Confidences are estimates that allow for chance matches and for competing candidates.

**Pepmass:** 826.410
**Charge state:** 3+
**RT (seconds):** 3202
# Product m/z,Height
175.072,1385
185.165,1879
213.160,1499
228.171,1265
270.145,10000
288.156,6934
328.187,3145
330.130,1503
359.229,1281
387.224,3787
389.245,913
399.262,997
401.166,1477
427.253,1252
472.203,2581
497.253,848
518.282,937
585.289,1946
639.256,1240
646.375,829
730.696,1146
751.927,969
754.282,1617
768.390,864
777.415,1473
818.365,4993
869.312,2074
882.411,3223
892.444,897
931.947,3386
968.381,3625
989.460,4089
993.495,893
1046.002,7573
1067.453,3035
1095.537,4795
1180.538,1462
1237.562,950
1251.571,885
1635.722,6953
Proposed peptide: SSIVLDVKPWDDETDMKELEK
How sure: almost certain, 99%
Modifications: none; Calculated mass: 2476.2043 Da; Bond coverage: 13 of 20; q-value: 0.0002; Protein match: Elongation factor 1-beta (PSYICH_LOCUS2090, A0A9P0CE77); Residues: 134-154; Precursor neutral mass: 2476.208 Da; Order not shown by the fragments: P9-D11, D12-E13, E18-K21
Fragment ions:
y4 518.282
y5 +K 646.375
y6 +M 777.415
y7 +D 892.444
y8 +T 993.495
y8^2 497.253
y10 +DE 1237.562
y13 +PWD 1635.722
y13^2 818.365
y14^2 +K 882.411
y15^2 +V 931.947
y16^2 +D 989.460
y17^2 +L 1046.002
y18^2 +V 1095.537
y18^3 730.696
y19^3 +I 768.390
b2 +SS 175.072
b3 +I 288.156
b4 +V 387.224
b3-H2O 270.145
a4 359.229
int IV-CO 185.165
int IV 213.160
int VK 228.171
int VLD 328.187
int VLDV 427.253

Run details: The sample was sourced from Psylliodes chrysocephalus. Recorded for this sample: material: whole body, adult females (pool of 4). The digesting enzyme was trypsin. Instrument and fragmentation method: Q Exactive, HCD.